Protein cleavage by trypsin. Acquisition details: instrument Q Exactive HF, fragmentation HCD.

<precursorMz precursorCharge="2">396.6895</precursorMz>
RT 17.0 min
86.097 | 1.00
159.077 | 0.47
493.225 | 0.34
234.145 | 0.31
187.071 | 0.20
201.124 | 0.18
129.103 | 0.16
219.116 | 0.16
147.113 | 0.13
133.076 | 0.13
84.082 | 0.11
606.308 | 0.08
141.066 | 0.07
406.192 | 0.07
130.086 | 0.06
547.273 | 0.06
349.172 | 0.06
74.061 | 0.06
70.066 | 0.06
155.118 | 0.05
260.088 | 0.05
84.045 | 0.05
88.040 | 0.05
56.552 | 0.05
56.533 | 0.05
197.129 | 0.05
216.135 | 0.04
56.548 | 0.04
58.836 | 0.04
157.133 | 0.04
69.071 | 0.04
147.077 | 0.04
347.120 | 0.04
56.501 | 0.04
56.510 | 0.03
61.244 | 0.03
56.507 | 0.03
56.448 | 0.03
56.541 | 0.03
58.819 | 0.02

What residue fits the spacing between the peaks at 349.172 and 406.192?
gap=57.020; residue=glycine (G); residue mass=57.021

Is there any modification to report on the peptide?
Negative.

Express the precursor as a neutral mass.
In daltons, 791.364, from (m/z − 1.00728) × 2.

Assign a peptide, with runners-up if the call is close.
DAISGDSK
Estimated probability: 0.98

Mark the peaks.
imm K-NH3 84.082, imm L/I 86.097, a1 88.040, y1-H2O 129.103, y1-NH3 130.086, y1 147.113, a2 159.077, b2 187.071, int(IS) 201.124, y2-H2O 216.135, y2 234.145, int(SGD) 260.088, int(SGDS) 347.120, y3 349.172, y4 406.192, y5 493.225, y6 606.308

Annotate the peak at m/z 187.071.
For m/z 187.071, the assignment is b2: the first 2 residues (DA), charge 1+.

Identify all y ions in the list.
y1, y2, y3, y4, y5 and y6.

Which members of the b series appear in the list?
b2.

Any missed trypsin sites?
The peptide contains none.